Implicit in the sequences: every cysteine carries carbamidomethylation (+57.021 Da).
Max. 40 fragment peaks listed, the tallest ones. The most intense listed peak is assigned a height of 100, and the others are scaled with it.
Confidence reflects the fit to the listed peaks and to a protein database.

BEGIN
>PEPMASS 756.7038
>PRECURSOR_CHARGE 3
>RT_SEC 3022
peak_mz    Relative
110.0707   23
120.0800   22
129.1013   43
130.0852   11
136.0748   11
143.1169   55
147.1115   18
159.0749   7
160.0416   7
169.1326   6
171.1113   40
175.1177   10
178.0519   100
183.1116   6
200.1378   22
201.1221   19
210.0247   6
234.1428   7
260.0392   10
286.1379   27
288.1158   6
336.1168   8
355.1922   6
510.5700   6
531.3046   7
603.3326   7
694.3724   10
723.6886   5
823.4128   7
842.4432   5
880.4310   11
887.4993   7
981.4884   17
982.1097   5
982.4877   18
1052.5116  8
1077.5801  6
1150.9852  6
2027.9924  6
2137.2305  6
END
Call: VADLDKGQGFNAATGEYGDLVK - fairly high, 90%
Modified residues: none | Formula: C99H154N26O35 | Precursor mass error: -7.7 ppm | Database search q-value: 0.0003 | Protein: Chaperonin GroEL 1 (groEL1, P40171) | Residues: 469-490 | Taxon: Streptomyces coelicolor | Precursor neutral mass: 2267.090 Da
Ions assigned: 120.0800 is immonium F, 129.1013 is y1-H2O, 130.0852 is y1-NH3, 136.0748 is immonium Y, 143.1169 is a2, 147.1115 is y1, 159.0749 is int. TG, 171.1113 is b2, 286.1379 is b3, 288.1158 is int. TGE, 336.1168 is int. YGD, 531.3046 is y5, 694.3724 is y6, 823.4128 is y7, 880.4310 is y8, 981.4884 is y9, 982.4877 is y9 isotope, 1052.5116 is y10

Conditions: The sample comes from Streptomyces coelicolor A3(2). Conditions of this sample: strain: A3(2); material: 70S ribosome fraction; genotype: wild type; treatment: untreated. Digestion of the proteins employed trypsin. MS instrument: Q Exactive | fragmentation: HCD.